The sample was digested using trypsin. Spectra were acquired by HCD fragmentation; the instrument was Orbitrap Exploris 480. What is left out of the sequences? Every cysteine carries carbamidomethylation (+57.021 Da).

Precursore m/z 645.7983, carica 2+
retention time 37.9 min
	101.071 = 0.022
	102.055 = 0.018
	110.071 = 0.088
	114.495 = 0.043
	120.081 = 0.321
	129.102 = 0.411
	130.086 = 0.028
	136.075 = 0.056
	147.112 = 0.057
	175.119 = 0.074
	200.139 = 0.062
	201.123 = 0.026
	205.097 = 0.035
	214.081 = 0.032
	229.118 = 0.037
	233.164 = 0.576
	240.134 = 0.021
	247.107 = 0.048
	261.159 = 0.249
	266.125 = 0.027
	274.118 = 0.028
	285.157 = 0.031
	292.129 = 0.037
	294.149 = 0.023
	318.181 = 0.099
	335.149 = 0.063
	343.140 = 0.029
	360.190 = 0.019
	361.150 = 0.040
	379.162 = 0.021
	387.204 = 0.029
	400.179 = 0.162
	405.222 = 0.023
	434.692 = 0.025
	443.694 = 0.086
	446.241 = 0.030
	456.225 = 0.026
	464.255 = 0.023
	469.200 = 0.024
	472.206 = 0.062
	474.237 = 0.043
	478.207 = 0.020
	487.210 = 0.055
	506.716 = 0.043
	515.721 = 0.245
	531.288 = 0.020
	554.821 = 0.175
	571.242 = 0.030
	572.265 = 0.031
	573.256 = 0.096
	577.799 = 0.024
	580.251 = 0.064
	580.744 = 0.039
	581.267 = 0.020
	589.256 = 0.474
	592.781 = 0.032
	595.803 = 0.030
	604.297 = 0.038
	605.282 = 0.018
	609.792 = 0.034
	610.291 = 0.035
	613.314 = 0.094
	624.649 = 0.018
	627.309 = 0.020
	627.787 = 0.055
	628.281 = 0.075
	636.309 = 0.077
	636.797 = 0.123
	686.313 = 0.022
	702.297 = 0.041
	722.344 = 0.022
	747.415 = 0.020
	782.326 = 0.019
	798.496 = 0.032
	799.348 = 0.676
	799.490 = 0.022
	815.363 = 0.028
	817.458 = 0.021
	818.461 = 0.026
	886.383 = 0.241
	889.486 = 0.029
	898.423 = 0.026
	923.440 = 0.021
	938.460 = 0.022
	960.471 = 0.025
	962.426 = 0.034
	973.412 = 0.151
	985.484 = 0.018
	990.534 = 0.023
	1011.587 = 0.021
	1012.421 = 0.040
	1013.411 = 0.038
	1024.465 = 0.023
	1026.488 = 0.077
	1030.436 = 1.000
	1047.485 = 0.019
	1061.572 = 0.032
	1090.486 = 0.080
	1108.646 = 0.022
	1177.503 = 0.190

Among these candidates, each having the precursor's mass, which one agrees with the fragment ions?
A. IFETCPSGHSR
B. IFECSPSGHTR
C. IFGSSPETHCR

C

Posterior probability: 0.99
Peak identities: 1030.436 is y9, 799.348 is y6, 233.164 is a2, 589.256 is y10^2+, 120.081 is imm F, 261.159 is b2, 515.721 is y9^2+, 886.383 is y7, 1177.503 is y10, 400.179 is y6^2+, 973.412 is y8, 636.797 is prec-18^2+, 318.181 is b3, 573.256 is y4, 110.071 is imm H, 443.694 is y7^2+, 175.119 is y1, 580.251 is y10-18^2+, 335.149 is y2, 472.206 is y3, 487.210 is y8^2+, 506.716 is y9-18^2+, 474.237 is b5-18, 702.297 is y5, 1012.421 is y9-18, 580.744 is y10-17^2+, 1013.411 is y9-17, 292.129 is internal FGS, 205.097 is internal FG, 343.140 is y5-17^2+, 387.204 is b4-18, 274.118 is internal FGS-18, 434.692 is y7-18^2+, 379.162 is internal FGSS, 478.207 is y8-18^2+, 782.326 is y6-17, 102.055 is imm E